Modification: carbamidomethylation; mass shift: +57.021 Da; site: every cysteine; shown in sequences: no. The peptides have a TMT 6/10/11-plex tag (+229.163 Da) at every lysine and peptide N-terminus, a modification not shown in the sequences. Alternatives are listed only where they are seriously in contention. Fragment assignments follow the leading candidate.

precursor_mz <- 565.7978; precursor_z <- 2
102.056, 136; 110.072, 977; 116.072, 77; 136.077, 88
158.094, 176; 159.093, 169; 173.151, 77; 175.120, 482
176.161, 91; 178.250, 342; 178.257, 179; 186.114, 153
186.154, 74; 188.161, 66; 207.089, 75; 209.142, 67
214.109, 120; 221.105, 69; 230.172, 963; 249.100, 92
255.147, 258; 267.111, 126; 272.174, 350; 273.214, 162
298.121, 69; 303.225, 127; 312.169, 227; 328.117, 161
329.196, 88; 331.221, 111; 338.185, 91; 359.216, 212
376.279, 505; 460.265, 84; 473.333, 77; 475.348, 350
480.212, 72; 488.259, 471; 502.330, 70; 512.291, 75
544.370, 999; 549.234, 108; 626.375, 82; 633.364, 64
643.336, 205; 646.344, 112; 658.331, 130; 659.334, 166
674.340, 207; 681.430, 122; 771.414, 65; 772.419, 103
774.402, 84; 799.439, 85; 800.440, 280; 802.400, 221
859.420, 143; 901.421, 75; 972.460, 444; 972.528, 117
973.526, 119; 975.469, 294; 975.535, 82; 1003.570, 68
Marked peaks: immonium E 102.056 | y1-NH3 158.094 | immonium W 159.093 | y1 175.120 | whole tag 230.172 | y2-NH3 255.147 | y2 272.174 | y3-NH3 312.169 | y3 329.196 | a1 331.221 | b1 359.216 | a2 460.265 | b2 488.259 | y5 643.336 | a3 646.344 | b3 674.340 | a4 774.402 | b4 802.400 | b5 859.420
Proposed peptides:
- EEWQGPR: 0.99
Formula: C47[13C]4H76N13[15N]O15
Precursor mass error: +8.1 ppm
Cleavages seen: 6 of 6
Stretches of unproven order: none

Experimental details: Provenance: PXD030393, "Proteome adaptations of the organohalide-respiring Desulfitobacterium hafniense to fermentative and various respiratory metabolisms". Organism of origin: Desulfitobacterium hafniense DCB-2. Sample conditions: strain: DCB-2; material: cells; extract: OFF-Gel peptide fraction; fraction: 02. Digestion was done with trypsin. Note that the data were acquired on Orbitrap Fusion Lumos with HCD fragmentation.